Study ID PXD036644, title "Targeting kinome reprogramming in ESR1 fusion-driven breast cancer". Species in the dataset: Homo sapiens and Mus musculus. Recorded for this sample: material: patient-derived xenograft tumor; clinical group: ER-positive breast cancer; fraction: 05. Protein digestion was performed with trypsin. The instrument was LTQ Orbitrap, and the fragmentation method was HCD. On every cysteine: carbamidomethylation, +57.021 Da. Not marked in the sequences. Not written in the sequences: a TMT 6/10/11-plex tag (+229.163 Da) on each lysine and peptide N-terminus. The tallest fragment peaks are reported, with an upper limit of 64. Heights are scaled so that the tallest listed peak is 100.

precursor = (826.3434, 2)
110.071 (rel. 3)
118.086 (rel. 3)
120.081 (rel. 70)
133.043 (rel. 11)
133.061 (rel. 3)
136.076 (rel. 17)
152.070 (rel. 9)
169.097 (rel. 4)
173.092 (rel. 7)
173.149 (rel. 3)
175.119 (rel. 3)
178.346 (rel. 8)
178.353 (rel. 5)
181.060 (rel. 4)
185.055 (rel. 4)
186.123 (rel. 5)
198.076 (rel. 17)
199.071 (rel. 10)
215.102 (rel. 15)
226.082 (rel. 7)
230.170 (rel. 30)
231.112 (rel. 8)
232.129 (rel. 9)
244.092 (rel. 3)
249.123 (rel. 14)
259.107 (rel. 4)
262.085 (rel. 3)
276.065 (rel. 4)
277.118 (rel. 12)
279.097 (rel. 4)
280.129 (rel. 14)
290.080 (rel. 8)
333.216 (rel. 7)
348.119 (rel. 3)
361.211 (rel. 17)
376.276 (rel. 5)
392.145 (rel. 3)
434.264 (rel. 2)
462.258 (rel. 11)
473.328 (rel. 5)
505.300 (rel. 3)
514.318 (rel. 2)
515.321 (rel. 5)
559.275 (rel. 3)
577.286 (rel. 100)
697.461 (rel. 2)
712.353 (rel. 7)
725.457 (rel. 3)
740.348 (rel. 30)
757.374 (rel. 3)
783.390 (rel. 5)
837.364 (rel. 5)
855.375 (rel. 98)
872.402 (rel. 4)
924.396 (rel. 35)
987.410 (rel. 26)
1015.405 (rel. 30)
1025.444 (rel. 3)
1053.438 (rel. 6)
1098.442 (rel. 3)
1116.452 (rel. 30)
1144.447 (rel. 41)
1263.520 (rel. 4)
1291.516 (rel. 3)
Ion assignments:
118.086,y1
120.081,imm F
133.043,imm C(cam)
136.076,imm Y
215.102,y2-NH3
226.082,int(EN-H2O)
230.170,intact tag
232.129,y2
244.092,int(EN)
249.123,int(EF-CO)
259.107,int(EF-H2O)
262.085,int(CE-CO)
276.065,int(DC)
277.118,int(EF)
279.097,int(DY)
290.080,int(CE)
333.216,a1
361.211,b1
434.264,a2
462.258,b2
559.275,b3-H2O
577.286,b3
712.353,a4
740.348,b4
837.364,b5-H2O
855.375,b5
987.410,a6
1015.405,b6
1116.452,a7
1144.447,b7
1263.520,a8
1291.516,b8
Best candidate: MTDYDCEFENV
Assignment confidence: almost certain, 99%
PTMs: only the fixed ones; Theoretical neutral mass: 1650.6745 Da; Precursor mass error: -1.3 ppm; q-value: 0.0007; From protein: Dermatopontin (Dpt, Q9QZZ6); Observed mass: 1650.672 Da; Order taken from the database: none